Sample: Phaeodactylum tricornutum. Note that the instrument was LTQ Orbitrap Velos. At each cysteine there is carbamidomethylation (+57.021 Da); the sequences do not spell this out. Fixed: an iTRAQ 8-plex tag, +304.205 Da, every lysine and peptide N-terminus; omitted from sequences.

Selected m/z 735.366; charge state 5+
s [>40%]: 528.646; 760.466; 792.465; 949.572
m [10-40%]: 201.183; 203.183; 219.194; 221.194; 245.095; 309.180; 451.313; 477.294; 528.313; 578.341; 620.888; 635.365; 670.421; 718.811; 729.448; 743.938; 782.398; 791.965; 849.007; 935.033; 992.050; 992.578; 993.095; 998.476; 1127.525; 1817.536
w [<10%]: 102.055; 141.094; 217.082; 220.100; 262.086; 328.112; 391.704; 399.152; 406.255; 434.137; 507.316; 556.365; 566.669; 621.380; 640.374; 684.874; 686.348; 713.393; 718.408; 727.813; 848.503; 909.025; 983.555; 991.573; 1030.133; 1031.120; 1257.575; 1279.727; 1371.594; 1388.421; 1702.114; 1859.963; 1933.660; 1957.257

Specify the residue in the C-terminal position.
That is lysine (K).

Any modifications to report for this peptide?
Yes, report oxidation on M5, oxidation on M13 and oxidation on M19.

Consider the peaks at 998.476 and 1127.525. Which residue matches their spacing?
The spacing comes out at 129.049. That corresponds to glutamate (E), residue mass 129.043.

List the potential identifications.
TATGM[Oxidation]TDEEDTAM[Oxidation]NGDLPM[Oxidation]VEEVKK, probability 95% or TATGM[Oxidation]TDEEDTAM[Oxidation]NGDLP[Oxidation]MVEEVKK, probability 5%

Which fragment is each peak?
y8++ at 792.465, y8+++ at 528.646, y8-CH4SO++ at 760.466, y6++ at 670.421, b4 at 635.365, y5++ at 620.888, b2 at 477.294, y1 at 451.313, b5 at 782.398, int(PM[Oxidation]) at 245.095, y7++ at 743.938, b3 at 578.341, y12++ at 992.050, y9++ at 849.007, b8 at 1127.525, b7 at 998.476, y11++ at 935.033, Imm-E at 102.055, int(M[Oxidation]NGD) at 434.137, b1 at 406.255, y5++ M+1 at 621.380, int(M[Oxidation]N) at 262.086, int(TD) at 217.082, b5-CH4SO at 718.408, y4++ at 556.365, b10 at 1371.594

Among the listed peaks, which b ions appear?
b1, b2, b3, b4, b5, b7, b8 and b10.

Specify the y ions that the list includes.
y1, y4, y5, y6, y7, y8, y9, y11 and y12.

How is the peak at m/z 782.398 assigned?
It is b5 at m/z 782.398: the first 5 residues (TATGM), charge 1+.